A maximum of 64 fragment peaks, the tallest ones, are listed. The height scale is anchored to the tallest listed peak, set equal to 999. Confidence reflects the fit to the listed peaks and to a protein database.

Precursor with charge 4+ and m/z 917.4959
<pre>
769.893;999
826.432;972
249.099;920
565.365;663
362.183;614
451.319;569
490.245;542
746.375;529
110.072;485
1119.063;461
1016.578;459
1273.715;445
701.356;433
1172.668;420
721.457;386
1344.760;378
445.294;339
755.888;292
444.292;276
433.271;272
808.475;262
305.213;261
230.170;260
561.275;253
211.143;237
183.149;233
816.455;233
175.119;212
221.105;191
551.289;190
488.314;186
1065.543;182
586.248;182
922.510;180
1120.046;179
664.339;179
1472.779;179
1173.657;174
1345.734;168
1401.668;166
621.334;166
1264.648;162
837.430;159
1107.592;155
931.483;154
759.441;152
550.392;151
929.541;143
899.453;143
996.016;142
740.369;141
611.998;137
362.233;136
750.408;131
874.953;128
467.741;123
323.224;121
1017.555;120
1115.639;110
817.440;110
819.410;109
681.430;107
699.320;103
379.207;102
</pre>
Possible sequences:
- [TMTpro]-GAPGYSLDQAHHLPIEMDPLIANNSGVNK[TMTpro] 90%
Modified residues: a TMTpro tag on the N-terminus and a TMTpro tag on K29; Mass error: +11.5 ppm; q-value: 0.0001; Source protein: Neurobeachin (Nbea, Q9EPN1); Position in protein: 2627-2655; Taxon: Mus musculus; Residues whose order the peaks leave open: P3-Y5, L7-D8, Q9-A10, M17-D18, P19-I21, A22-N23, G26-V27
Interpreted peaks: {"769.893": "b12²⁺", "826.432": "b13²⁺", "565.365": "y2", "451.319": "y1", "746.375": "b18³⁺", "110.072": "immonium H", "1119.063": "b18²⁺", "701.356": "b11²⁺", "721.457": "y4", "433.271": "b2", "808.475": "y5", "305.213": "intact tag", "211.143": "int(LP)", "183.149": "int(LP-CO)", "551.289": "b13³⁺", "1065.543": "b8", "586.248": "int(PIEMD)", "922.510": "y6", "664.339": "b16³⁺", "621.334": "b15³⁺", "1264.648": "b10", "837.430": "b6", "1107.592": "y8", "931.483": "b15²⁺", "996.016": "b16²⁺", "362.233": "b1", "750.408": "b5", "874.953": "b14²⁺", "817.440": "b13-H2O²⁺"}

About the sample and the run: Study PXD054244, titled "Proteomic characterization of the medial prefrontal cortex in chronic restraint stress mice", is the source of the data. Sample origin: Mus musculus. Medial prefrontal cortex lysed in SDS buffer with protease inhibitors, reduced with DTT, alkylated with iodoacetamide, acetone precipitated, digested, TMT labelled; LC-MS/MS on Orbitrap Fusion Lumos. Experimental condition: material: medial prefrontal cortex. Digested with trypsin. Instrument used: Orbitrap Fusion Lumos.